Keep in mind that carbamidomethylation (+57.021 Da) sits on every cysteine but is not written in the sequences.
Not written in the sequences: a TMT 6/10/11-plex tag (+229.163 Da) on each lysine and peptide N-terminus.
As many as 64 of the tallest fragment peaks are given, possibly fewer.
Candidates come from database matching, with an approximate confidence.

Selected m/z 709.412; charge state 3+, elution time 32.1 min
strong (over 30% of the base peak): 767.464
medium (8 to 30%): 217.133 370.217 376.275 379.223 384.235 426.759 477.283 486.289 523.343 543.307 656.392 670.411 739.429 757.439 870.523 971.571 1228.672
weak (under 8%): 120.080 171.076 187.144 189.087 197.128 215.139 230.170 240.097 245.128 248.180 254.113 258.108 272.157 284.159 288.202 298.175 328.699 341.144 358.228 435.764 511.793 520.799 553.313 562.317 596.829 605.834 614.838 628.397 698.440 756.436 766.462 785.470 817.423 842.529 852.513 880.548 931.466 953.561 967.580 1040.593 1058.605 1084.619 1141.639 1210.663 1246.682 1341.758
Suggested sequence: QGQITITSTSLPFFK
Chance of being right: 0.99
Modifications: only the fixed ones; Cleavages seen: 13 of 14; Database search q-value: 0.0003; Precursor neutral mass: 2125.214 Da; Order not fixed by the main ion series: G2-Q3
Peak annotations: {"376.275": "y1+", "523.343": "y2+", "670.411": "y3+", "767.464": "y4+", "384.235": "y4++", "880.548": "y5+", "967.580": "y6+", "358.228": "b1+", "543.307": "b3+", "656.392": "b4+", "757.439": "b5+", "870.523": "b6+", "971.571": "b7+", "1058.605": "b8+", "1246.682": "b10+", "739.429": "b5-H2O+", "852.513": "b6-H2O+", "953.561": "b7-H2O+", "1040.593": "b8-H2O+", "1141.639": "b9-H2O+", "1228.672": "b10-H2O+", "1341.758": "b11-H2O+", "628.397": "a4+", "842.529": "a6+", "171.076": "TS-H2O internal", "187.144": "IT-CO internal", "189.087": "TS internal", "197.128": "IT-H2O internal", "215.139": "IT internal", "217.133": "PF-CO internal", "245.128": "PF internal", "298.175": "SLP internal", "120.080": "imm(F)", "230.170": "whole tag"}

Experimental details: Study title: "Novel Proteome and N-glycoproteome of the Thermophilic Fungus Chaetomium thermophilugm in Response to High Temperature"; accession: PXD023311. The sample under study is from Thermochaetoides thermophila. Sample conditions: strain: CGMCC 3.17990; material: mycelium; medium: CCM medium; time: 3 days growth; temperature: 30, 50 and 55 °C mixed in one TMT set; fraction: 12. Protein digestion was performed with trypsin. The measurements used Q Exactive Plus as the mass spectrometer and HCD for fragmentation.